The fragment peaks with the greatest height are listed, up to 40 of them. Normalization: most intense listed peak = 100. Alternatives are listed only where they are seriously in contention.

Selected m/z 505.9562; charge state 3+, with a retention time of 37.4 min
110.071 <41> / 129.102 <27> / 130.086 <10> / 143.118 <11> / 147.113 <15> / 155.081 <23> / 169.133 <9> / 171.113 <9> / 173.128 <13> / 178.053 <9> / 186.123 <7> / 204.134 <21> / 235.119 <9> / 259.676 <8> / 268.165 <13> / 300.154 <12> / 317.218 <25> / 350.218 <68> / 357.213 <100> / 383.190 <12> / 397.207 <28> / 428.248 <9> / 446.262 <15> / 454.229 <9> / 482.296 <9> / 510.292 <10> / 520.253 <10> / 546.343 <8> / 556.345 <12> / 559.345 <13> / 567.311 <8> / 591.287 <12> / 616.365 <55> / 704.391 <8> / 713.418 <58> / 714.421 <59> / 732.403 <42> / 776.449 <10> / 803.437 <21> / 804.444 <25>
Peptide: IVHPVEGAPGIELGK
Posterior probability: 99%
Modifications: none
Formula: C69H114N18O20
Calculated mass: 1514.8457 Da
Mass error: +0.7 ppm
Explained intensity: 79%
Cleavages seen: 10 of 14
Neutral mass: 1514.847 Da
Stretches of unproven order: I1-H3, P4-V5, E6-G7
Interpreted peaks: 147.113 y1, 204.134 y2, 317.218 y3, 446.262 y4, 559.345 y5, 616.365 y6, 713.418 y7, 357.213 y7 2+, 350.218 b3, 546.343 b5, 732.403 b7, 803.437 b8, 129.102 y1-H2O, 130.086 y1-NH3, 186.123 y2-H2O, 428.248 y4-H2O, 143.118 int GI-CO, 155.081 int PG, 171.113 int GI, 235.119 int HP, 268.165 int PGI, 300.154 int GIE, 383.190 int PVEG, 397.207 int PGIE, 454.229 int PVEGA, 510.292 int PGIEL, 567.311 int PGIELG, 110.071 immonium H

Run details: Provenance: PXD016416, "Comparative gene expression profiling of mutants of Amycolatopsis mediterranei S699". Sample: Amycolatopsis mediterranei S699. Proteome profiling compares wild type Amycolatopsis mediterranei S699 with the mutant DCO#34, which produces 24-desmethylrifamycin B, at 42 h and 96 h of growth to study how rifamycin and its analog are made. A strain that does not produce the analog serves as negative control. Sample conditions: material: cells. The peptides come from proteins digested with trypsin. Data were collected on Q Exactive.